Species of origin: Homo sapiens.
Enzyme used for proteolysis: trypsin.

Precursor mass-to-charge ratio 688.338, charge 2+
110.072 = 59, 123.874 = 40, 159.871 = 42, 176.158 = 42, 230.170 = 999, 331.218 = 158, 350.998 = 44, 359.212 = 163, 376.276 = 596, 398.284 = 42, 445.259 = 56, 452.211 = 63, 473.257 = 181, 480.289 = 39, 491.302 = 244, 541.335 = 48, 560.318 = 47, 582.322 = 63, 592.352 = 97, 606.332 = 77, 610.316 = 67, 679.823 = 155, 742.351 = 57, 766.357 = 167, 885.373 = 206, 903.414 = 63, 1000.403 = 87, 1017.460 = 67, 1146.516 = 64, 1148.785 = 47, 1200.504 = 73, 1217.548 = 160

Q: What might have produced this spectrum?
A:
1) [TMT6plex]-ENHC[Carbamidomethyl]DDK[TMT6plex] (confident)

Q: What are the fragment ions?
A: 376.276 is y1, 491.302 is y2, 606.332 is y3, 766.357 is y4, 903.414 is y5, 452.211 is y5^2, 1017.460 is y6, 359.212 is b1, 473.257 is b2, 610.316 is b3, 885.373 is b5, 1000.403 is b6, 331.218 is a1, 445.259 is a2, 582.322 is a3, 679.823 is precursor-NH3^2, 110.072 is immonium H, 230.170 is whole tag

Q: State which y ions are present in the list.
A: y1, y2, y3, y4, y5 and y6.

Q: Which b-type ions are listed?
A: b1, b2, b3, b5 and b6.

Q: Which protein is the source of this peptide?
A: Rab proteins geranylgeranyltransferase component A 1 (CHM, P24386), residues 179 to 185.